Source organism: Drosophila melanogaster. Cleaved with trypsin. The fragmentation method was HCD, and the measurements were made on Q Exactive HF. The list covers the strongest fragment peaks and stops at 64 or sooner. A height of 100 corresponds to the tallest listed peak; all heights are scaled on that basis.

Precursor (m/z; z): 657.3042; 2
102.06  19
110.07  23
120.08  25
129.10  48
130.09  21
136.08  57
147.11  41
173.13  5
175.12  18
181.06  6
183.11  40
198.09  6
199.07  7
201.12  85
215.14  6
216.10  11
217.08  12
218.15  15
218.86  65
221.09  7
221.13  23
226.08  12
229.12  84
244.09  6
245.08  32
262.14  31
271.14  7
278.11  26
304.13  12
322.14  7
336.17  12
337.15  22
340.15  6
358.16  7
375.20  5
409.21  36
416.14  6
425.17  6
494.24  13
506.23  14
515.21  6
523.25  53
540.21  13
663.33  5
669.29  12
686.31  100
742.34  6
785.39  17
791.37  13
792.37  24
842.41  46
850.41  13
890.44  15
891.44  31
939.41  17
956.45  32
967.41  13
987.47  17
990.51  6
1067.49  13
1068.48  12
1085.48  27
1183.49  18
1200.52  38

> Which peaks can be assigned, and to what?
* 147.11 = y1
* 262.14 = y2
* 409.21 = y3
* 523.25 = y4
* 686.31 = y5
* 785.39 = y6
* 842.41 = y7
* 956.45 = y8
* 1085.48 = y9
* 1200.52 = y10
* 229.12 = b2
* 358.16 = b3
* 129.10 = y1-H2O
* 130.09 = y1-NH3
* 506.23 = y4-NH3
* 669.29 = y5-NH3
* 939.41 = y8-NH3
* 1067.49 = y9-H2O
* 1068.48 = y9-NH3
* 1183.49 = y10-NH3
* 340.15 = b3-H2O
* 201.12 = a2
* 216.10 = int EN-CO
* 217.08 = int DE-CO
* 226.08 = int EN-H2O
* 244.09 = int EN
* 245.08 = int DE
* 271.14 = int NGV
* 278.11 = int YN
* 416.14 = int DENG
* 540.21 = int YNFD
* 102.06 = Imm-E
* 120.08 = Imm-F
* 136.08 = Imm-Y

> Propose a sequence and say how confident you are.
IDENGVYNFDK (high)